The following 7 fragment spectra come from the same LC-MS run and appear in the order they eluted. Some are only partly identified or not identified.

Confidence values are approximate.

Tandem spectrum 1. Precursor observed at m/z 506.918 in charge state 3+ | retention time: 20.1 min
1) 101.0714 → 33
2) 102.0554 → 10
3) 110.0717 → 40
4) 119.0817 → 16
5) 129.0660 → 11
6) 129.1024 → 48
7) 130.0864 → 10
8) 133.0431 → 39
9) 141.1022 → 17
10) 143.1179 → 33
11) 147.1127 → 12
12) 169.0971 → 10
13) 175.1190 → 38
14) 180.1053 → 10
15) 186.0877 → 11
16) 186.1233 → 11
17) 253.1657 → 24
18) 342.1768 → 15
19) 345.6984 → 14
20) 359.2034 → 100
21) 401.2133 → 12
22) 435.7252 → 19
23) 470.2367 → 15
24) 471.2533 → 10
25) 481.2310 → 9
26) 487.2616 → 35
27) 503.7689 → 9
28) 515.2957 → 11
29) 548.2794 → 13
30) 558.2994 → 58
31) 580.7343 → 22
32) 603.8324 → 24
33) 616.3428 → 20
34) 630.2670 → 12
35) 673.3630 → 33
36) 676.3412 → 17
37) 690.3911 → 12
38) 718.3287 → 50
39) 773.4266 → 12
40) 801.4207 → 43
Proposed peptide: [+57.0215]-IRTSTGQC[+57.0215]AQPSR, about even, 45%
Peak identities:
ion	m/z
y1+	175.1190
y3+	359.2034
y3++	180.1053
y4+	487.2616
y5+	558.2994
y6+	718.3287
b4+	515.2957
b5+	616.3428
b6+	673.3630
b7+	801.4207
b7++	401.2133
b8++	481.2310
y3-NH3+	342.1768
y4-NH3+	470.2367
a1+	143.1179
a7+	773.4266
int. GQ	186.0877
Q immonium	101.0714
C(cam) immonium	133.0431

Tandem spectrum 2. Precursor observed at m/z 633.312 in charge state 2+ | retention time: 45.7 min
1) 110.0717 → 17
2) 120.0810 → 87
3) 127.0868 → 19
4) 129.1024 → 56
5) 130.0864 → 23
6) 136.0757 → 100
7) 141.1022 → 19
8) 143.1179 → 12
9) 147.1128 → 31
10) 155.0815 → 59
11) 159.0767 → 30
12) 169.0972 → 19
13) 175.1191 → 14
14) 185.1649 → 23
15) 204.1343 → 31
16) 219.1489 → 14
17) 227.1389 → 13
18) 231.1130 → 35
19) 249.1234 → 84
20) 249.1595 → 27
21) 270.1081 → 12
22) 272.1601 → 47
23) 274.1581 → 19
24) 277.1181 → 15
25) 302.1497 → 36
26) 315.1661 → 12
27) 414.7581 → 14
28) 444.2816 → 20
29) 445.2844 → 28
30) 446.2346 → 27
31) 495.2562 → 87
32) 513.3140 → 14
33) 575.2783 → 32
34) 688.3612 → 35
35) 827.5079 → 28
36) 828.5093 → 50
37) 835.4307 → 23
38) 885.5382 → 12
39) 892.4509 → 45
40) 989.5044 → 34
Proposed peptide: unknown

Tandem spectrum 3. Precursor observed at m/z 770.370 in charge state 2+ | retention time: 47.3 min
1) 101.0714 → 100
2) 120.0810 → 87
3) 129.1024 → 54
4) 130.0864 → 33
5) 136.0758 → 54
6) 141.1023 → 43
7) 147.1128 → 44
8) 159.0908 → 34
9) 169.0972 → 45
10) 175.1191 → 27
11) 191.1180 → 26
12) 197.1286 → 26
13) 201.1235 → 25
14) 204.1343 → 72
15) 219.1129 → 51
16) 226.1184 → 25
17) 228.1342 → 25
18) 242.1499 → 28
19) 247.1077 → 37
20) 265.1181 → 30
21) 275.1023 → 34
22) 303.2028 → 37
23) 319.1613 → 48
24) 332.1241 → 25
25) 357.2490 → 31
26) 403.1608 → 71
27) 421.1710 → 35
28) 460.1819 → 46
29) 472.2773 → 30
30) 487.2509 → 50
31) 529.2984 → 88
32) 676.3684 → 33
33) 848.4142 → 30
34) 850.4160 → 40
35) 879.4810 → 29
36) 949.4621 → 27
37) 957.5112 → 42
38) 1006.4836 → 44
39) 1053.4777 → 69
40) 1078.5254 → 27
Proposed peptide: EYQISAGDFPE[+57.0215]VK, about even, 50%
Peak identities:
ion	m/z
y1+	147.1128
y4+	529.2984
y5+	676.3684
y7+	848.4142
y9+	1006.4836
b3+	421.1710
y1-H2O+	129.1024
y1-NH3+	130.0864
b2-H2O+	275.1023
b3-H2O+	403.1608
a2+	265.1181
Q immonium	101.0714
F immonium	120.0810
Y immonium	136.0758

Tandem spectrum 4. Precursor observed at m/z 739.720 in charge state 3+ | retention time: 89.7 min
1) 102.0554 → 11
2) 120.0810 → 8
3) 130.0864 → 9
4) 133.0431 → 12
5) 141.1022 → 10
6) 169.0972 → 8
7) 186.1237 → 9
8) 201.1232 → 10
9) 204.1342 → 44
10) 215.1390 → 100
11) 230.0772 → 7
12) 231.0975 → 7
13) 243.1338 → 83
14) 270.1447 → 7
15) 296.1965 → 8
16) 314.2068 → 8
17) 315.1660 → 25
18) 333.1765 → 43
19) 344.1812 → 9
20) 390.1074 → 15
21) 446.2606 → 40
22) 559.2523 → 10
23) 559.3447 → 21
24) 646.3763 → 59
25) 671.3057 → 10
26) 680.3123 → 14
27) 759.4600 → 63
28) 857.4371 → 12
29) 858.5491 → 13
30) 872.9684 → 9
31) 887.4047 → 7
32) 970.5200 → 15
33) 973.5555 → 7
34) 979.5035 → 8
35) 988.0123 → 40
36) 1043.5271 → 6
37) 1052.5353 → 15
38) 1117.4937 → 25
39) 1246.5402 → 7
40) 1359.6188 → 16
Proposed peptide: IETELRDIC[+57.0215]NDVLSLLEK[+57.0215], about even, 60% / IETELRDIC[+57.0215]NDVLSLLE[+57.0215]K, less likely, 15%
The peaks do not settle the modification site.
Peak identities (best match):
ion	m/z
y1+	204.1342
y2+	333.1765
y3+	446.2606
y4+	559.3447
y5+	646.3763
y6+	759.4600
y8+	973.5555
y14++	872.9684
y16++	988.0123
y17++	1052.5353
b2+	243.1338
b3+	344.1812
b7+	857.4371
b8+	970.5200
b11+	1359.6188
b11++	680.3123
y1-H2O+	186.1237
y2-H2O+	315.1660
y16-NH3++	979.5035
y17-H2O++	1043.5271
b11-H2O++	671.3057
a2+	215.1390
int. LS	201.1232
int. ND	230.0772
int. ET	231.0975
int. LSL-H2O	296.1965
int. LSL	314.2068
int. C[+57.0215]ND	390.1074
E immonium	102.0554
C(cam) immonium	133.0431

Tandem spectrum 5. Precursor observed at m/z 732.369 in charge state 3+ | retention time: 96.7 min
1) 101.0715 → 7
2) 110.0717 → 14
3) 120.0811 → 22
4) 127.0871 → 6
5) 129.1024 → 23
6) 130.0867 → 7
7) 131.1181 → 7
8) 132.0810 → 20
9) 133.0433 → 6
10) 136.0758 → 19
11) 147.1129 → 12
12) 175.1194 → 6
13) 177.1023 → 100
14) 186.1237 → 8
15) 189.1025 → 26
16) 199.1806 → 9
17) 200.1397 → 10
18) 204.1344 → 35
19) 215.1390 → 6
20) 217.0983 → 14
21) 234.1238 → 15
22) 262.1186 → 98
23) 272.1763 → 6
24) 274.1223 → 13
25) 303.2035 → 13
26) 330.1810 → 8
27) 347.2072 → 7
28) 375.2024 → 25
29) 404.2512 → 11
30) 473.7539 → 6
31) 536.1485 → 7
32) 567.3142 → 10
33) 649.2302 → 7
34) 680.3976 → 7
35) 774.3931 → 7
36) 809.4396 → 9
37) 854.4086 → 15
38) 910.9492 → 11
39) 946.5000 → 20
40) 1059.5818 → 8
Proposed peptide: [+57.0215]-FGIIC[+57.0215]MEDLIHEIYTVGK, more likely than not, 70%
Peak identities:
ion	m/z
y1+	147.1129
y2+	204.1344
y3+	303.2035
y4+	404.2512
y5+	567.3142
y6+	680.3976
y7+	809.4396
y8+	946.5000
y8++	473.7539
y9+	1059.5818
y13++	774.3931
y14++	854.4086
y15++	910.9492
b2+	262.1186
b3+	375.2024
y1-H2O+	129.1024
y1-NH3+	130.0867
y2-H2O+	186.1237
a1+	177.1023
a2+	234.1238
a3+	347.2072
int. IC[+57.0215]	274.1223
int. C[+57.0215]MED	536.1485
H immonium	110.0717
F immonium	120.0811
C(cam) immonium	133.0433
Y immonium	136.0758

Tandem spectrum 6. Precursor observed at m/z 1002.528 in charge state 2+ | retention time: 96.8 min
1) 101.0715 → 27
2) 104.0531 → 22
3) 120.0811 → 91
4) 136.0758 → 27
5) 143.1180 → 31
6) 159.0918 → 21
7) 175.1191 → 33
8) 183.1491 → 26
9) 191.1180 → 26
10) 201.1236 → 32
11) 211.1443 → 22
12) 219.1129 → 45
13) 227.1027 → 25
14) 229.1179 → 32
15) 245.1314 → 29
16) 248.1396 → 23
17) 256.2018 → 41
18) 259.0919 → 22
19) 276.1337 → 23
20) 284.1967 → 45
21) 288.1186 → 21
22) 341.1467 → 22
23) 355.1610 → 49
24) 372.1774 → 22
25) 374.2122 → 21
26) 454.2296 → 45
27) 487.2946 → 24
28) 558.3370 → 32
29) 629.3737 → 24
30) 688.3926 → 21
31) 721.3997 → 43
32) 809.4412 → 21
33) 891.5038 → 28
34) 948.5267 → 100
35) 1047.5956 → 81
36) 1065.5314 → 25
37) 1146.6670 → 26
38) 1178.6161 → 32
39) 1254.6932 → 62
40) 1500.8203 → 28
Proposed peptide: AFMTADLPNELIELLE[+57.0215]K, less likely, 20% / AFMTADLPNELIE[+57.0215]LLEK, less likely, 20%
The peaks do not settle the modification site.
Peak identities (best match):
ion	m/z
y5+	688.3926
y10+	1254.6932
b2+	219.1129
a2+	191.1180
M immonium	104.0531
F immonium	120.0811

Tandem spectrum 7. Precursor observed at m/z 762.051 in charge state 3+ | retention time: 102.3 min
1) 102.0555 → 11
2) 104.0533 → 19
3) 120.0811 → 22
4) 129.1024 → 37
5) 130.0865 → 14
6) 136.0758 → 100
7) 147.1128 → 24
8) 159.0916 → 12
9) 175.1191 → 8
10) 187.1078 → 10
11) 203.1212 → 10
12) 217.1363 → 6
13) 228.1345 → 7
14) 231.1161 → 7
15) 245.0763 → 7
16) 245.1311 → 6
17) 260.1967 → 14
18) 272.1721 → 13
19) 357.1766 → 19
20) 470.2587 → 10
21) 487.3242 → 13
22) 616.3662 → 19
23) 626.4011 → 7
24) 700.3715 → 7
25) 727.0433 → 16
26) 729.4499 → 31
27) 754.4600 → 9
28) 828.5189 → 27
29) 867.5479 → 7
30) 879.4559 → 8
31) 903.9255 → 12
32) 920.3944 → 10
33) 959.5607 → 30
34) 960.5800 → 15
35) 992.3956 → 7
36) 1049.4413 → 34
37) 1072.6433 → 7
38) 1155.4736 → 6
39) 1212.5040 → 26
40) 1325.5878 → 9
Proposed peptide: KLE[+57.0215]DDFDEYIMVIENIIK, less likely, 15% / KLEDDFD[+57.0215]EYIMVIENIIK, less likely, 15% / KLED[+57.0215]DFDEYIMVIENIIK, less likely, 15% / KLEDD[+57.0215]FDEYIMVIENIIK, less likely, 15%
The peaks do not settle the modification site.
Peak identities (best match):
ion	m/z
y1+	147.1128
y2+	260.1967
y4+	487.3242
y5+	616.3662
y6+	729.4499
y7+	828.5189
y8+	959.5607
y9+	1072.6433
b7+	920.3944
b8+	1049.4413
b9+	1212.5040
b10+	1325.5878
y1-H2O+	129.1024
y1-NH3+	130.0865
int. MV-CO	203.1212
int. IM-CO	217.1363
int. NI	228.1345
int. MV	231.1161
int. DE	245.0763
int. IM	245.1311
int. IEN	357.1766
int. IENI	470.2587
E immonium	102.0555
M immonium	104.0533
F immonium	120.0811
Y immonium	136.0758

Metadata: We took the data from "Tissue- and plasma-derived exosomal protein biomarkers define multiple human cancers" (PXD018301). Species listed for the study: Homo sapiens and Mus musculus. The study profiles the proteome of exosomes and exomeres from cancer cell lines, tissue explants, plasma and other bodily fluids to find pan-exosome markers and cancer-specific exosomal protein biomarkers. The proteins underwent trypsin digestion. Fragmentation technique: HCD.